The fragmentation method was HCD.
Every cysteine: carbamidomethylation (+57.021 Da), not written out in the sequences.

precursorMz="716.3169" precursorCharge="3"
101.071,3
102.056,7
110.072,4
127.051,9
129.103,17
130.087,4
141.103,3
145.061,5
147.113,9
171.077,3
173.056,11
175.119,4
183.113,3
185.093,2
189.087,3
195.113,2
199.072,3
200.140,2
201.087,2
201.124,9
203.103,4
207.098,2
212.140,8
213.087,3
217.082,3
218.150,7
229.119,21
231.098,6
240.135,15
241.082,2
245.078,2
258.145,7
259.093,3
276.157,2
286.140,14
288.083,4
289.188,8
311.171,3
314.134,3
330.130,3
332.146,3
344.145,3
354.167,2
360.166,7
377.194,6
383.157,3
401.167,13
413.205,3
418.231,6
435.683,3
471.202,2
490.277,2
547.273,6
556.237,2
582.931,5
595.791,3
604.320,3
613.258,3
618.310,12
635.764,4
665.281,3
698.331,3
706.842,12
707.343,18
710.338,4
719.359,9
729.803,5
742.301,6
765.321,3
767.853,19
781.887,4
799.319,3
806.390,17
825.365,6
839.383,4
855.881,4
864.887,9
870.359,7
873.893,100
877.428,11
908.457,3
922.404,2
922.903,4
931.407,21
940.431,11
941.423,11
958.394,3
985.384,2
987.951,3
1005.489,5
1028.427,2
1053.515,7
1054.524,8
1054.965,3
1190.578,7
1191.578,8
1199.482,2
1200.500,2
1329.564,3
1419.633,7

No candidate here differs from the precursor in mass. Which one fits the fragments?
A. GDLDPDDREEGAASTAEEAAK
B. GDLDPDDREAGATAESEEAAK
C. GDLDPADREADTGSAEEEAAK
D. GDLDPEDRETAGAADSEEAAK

A fits best. Match counts for b and y ions: 22 for A, 15 for B, 12 for C and 13 for D.

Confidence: 99%
Explained peaks: immonium E = 102.056, y1-H2O = 129.103, y1-NH3 = 130.087, a2 = 145.061, y1 = 147.113, internal ST-H2O = 171.077, b2 = 173.056, internal DP-CO = 185.093, internal ST = 189.087, y2-H2O = 200.140, internal AE = 201.087, y2-NH3 = 201.124, internal DP = 213.087, y2 = 218.150, internal DL = 229.119, internal EE-CO = 231.098, internal EE-H2O = 241.082, a3 = 258.145, internal EE = 259.093, b3 = 286.140, y3 = 289.188, internal AEE = 330.130, internal DLD = 344.145, b4-H2O = 383.157, b4 = 401.167, y4 = 418.231, y5 = 547.273, internal PDDRE = 613.258, y6 = 618.310, b12²⁺ = 635.764, y14²⁺ = 710.338, y7 = 719.359, internal PDDREE = 742.301, b15²⁺ = 765.321, y15²⁺ = 767.853, y8 = 806.390, y16²⁺ = 825.365, y17-H2O²⁺ = 864.887, y17²⁺ = 873.893, y9 = 877.428, y18-H2O²⁺ = 922.404, y18-H2O²⁺ iso1 = 922.903, y18²⁺ = 931.407, y19²⁺ = 987.951, y11 = 1005.489, b11 = 1199.482